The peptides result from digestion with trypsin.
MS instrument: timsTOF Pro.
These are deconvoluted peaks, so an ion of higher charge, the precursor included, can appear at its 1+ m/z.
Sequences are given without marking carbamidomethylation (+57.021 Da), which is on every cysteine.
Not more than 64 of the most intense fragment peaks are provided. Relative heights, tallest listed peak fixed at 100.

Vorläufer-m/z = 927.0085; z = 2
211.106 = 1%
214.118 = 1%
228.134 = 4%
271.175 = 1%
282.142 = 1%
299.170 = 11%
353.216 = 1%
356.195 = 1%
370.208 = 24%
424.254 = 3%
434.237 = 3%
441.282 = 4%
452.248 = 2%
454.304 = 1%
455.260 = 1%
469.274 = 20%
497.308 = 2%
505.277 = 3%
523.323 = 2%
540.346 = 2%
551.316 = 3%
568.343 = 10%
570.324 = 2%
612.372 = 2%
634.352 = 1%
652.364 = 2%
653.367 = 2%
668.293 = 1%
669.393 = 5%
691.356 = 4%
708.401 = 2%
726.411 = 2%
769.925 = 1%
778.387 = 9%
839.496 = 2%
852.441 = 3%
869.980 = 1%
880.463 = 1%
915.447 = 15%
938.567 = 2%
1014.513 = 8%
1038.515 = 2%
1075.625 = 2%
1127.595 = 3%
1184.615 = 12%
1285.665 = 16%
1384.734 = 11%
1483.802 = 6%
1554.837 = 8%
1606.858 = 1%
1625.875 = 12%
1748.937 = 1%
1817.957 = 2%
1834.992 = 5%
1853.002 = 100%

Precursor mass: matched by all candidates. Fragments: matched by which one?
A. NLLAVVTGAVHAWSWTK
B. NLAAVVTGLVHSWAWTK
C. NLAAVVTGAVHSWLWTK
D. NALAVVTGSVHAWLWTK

Option B: NLAAVVTGLVHSWAWTK. Series b and y, matched ions: 10 for A, 24 for B, 16 for C and 14 for D.

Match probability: 99%
Annotation: parent (1853.002), b4 (370.208), b5 (469.274), y11 (1285.665), y7 (915.447), y15 (1625.875), y10 (1184.615), y12 (1384.734), b3 (299.170), b6 (568.343), y6 (778.387), y8 (1014.513), y14 (1554.837), y13 (1483.802), b7 (669.393), b2 (228.134), y5 (691.356), a5 (441.282), b6-NH3 (551.316), y4 (505.277), y9 (1127.595), y3 (434.237), b5-NH3 (452.248), b9 (839.496), b8-H2O (708.401), b10 (938.567), b8 (726.411), b7-NH3 (652.364), a6 (540.346), b11 (1075.625), y16^2+ (869.980), a3 (271.175), b3-NH3 (282.142), b2-NH3 (211.106)